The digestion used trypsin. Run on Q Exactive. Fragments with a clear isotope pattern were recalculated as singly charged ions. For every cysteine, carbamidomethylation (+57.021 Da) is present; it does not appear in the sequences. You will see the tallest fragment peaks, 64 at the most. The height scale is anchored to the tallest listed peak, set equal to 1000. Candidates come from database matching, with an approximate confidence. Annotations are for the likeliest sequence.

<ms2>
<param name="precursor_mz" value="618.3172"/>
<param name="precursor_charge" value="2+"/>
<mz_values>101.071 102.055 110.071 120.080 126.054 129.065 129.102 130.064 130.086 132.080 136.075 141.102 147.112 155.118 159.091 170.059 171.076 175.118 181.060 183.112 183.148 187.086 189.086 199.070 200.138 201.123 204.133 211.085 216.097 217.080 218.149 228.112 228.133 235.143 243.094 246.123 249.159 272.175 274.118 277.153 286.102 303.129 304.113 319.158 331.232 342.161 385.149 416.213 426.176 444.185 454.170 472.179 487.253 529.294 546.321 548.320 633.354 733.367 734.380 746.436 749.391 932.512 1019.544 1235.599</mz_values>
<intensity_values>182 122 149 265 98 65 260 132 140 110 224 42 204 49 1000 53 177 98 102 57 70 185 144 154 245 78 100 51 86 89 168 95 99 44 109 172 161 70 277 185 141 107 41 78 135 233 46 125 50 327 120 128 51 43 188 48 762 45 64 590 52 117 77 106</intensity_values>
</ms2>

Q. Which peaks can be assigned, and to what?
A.
* 101.07 = Q immonium
* 102.06 = a1
* 129.10 = y1-H2O
* 130.09 = y1-NH3
* 147.11 = y1
* 159.09 = W immonium
* 189.09 = a2
* 199.07 = b2-H2O
* 200.14 = y2-H2O
* 201.12 = y2-NH3
* 216.10 = SQ internal
* 217.08 = b2
* 218.15 = y2
* 246.12 = SW-CO internal
* 274.12 = SW internal
* 286.10 = b3-H2O
* 303.13 = SSQ internal
* 304.11 = b3
* 331.23 = y3
* 416.21 = LSSQ internal
* 472.18 = b4-H2O
* 529.29 = y5-NH3
* 546.32 = y5
* 633.35 = y6
* 746.44 = y7
* 932.51 = y8
* 1019.54 = y9

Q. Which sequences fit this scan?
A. ESSWLSSQLAK (confident, 99%)